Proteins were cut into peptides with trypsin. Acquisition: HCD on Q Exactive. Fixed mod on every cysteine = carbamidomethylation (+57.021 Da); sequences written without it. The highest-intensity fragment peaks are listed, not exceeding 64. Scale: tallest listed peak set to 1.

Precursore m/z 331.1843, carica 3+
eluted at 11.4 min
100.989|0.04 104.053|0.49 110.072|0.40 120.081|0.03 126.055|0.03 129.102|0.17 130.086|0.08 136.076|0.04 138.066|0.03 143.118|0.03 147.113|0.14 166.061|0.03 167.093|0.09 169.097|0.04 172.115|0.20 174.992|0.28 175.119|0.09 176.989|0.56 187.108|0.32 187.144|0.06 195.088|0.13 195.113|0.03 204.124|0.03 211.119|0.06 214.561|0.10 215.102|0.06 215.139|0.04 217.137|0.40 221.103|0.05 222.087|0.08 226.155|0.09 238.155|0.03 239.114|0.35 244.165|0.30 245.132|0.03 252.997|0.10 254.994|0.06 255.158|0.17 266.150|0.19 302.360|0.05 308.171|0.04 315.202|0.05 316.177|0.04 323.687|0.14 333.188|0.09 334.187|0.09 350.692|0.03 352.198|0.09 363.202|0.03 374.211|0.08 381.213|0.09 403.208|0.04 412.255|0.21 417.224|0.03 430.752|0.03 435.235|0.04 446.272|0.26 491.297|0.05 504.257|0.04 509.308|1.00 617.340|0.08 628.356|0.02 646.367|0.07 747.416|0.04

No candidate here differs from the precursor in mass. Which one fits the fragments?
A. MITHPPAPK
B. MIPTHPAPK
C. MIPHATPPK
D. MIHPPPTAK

The peptide is MITHPPAPK (A).

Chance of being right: 0.99
Assigned peaks: 104.053 = immonium M, 110.072 = immonium H, 129.102 = y1-H2O, 130.086 = y1-NH3, 147.113 = y1, 169.097 = int PA, 187.144 = int IT-CO, 195.113 = int PP, 211.119 = int TH-CO, 215.139 = int IT, 217.137 = a2, 221.103 = int TH-H2O, 226.155 = y2-H2O, 239.114 = int TH, 244.165 = y2, 245.132 = b2, 255.158 = y5²⁺, 266.150 = int PPA, 315.202 = y3, 323.687 = y6²⁺, 334.187 = int ITH-H2O, 352.198 = int ITH, 363.202 = int PPAP, 374.211 = y7²⁺, 403.208 = int HPPA, 412.255 = y4, 430.752 = y8²⁺, 509.308 = y5, 646.367 = y6, 747.416 = y7